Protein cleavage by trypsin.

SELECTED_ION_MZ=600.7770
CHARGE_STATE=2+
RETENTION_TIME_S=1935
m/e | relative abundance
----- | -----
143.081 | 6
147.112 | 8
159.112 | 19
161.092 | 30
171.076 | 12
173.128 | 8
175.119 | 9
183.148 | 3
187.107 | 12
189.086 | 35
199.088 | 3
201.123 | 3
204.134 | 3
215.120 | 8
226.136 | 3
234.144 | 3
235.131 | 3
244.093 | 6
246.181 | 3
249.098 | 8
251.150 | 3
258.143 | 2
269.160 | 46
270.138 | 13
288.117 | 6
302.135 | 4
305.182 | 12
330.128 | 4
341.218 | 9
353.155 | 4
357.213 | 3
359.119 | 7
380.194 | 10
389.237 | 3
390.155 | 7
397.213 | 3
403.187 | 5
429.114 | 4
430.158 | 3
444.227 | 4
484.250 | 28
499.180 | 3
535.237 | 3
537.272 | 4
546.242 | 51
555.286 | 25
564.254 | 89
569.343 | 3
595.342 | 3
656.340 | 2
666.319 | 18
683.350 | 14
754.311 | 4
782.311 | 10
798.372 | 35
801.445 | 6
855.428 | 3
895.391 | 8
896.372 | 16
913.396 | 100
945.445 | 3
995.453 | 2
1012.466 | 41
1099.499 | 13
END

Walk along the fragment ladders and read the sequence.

A neutral mass of 1199.539 Da follows from the precursor at m/z 600.7770 with charge 2+.

y fragments, read from the C-terminus, starting with one water and one proton (19.018):
y2 269.160: +250.142 = a mass that would fit H + L/I
y3 397.213: +128.053 = Q
y4 484.250: +87.037 = S
y5 555.286: +71.036 = A
y6 683.350: +128.064 = Q
y7 798.372: +115.022 = D
y8 913.396: +115.024 = D
y9 1012.466: +99.070 = V
y10 1099.499: +87.033 = S
From the end of the y ladder to the whole peptide (MH+): 101.05 = T

Putting the steps together: TSVDDQASQ[250.142]. This is not a full sequence.

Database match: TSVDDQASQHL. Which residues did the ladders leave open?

HL accounts for the 250.142 gap (calc. 250.143).
Total: 1199.542 Da calculated, 1199.539 Da from the precursor.

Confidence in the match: 0.99
Identified fragments:
- SV-CO internal, 159.112
- a2, 161.092
- b2-H2O, 171.076
- SV internal, 187.107
- b2, 189.086
- DQ internal, 244.093
- y2-H2O, 251.150
- y2, 269.160
- SVD internal, 302.135
- VDD internal, 330.128
- SQH internal, 353.155
- DDQ internal, 359.119
- y3-NH3, 380.194
- y3, 397.213
- DDQA internal, 430.158
- y4, 484.250
- y5-H2O, 537.272
- y5, 555.286
- y6-NH3, 666.319
- y6, 683.350
- y7, 798.372
- y8-H2O, 895.391
- y8-NH3, 896.372
- y8, 913.396
- y9, 1012.466
- y10, 1099.499